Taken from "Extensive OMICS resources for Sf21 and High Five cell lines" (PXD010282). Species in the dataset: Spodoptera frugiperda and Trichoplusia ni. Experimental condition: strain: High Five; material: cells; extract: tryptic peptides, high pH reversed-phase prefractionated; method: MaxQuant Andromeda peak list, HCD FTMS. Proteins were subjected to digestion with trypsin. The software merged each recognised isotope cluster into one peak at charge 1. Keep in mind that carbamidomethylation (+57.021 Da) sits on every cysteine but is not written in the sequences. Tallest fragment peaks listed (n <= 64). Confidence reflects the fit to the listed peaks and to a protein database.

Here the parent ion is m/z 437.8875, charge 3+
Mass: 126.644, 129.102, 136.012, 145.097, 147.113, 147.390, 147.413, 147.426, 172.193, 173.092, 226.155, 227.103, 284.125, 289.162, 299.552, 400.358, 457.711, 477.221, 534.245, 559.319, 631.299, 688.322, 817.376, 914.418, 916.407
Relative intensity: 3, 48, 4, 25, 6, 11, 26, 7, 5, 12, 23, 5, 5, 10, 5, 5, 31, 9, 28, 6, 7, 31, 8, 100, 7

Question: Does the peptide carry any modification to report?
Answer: Negative.

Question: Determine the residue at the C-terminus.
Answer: It is arginine (R).

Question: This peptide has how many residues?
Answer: It has 14 residues.

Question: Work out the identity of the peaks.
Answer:
* 914.418 = y10
* 688.322 = y8
* 457.711 = y10(2+)
* 534.245 = y6
* 145.097 = a2
* 226.155 = internal PK
* 173.092 = b2
* 289.162 = y3
* 477.221 = y5
* 631.299 = y7
* 227.103 = internal PE
* 284.125 = internal PEG

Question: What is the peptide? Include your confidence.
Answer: ATPKPEGPGGMGGR (firm, 99%)